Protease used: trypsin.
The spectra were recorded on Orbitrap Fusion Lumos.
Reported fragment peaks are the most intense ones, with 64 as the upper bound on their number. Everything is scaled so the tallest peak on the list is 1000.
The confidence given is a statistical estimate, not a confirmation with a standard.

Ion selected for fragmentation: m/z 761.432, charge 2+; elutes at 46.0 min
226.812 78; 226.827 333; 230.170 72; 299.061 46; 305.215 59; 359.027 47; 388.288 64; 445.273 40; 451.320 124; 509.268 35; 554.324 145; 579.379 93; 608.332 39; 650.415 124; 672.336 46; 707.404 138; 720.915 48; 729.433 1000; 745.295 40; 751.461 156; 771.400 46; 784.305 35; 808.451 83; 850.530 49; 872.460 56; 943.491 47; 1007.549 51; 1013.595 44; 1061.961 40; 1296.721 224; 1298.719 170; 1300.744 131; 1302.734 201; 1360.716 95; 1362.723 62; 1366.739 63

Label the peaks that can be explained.
729.433 -> p-CH4SO++, 751.461 -> y4, 707.404 -> b4-CH4SO, 451.320 -> y1, 650.415 -> y3, 579.379 -> y2, 808.451 -> b5-CH4SO, 305.215 -> cleaved tag, 872.460 -> b5, 1007.549 -> b7-CH4SO, 850.530 -> y5, 943.491 -> b6, 771.400 -> b4, 672.336 -> b3, 1013.595 -> y6, 445.273 -> b2-CH4SO, 608.332 -> b3-CH4SO, 509.268 -> b2

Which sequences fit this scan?
(tmtpro)-GM(ox)YVTAQK(tmtpro)
Assignment confidence: 99%

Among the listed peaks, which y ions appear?
y1, y2, y3, y4, y5 and y6.

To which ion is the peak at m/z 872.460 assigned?
m/z 872.460: b5, the first 5 residues (GMYVT), charge 1+.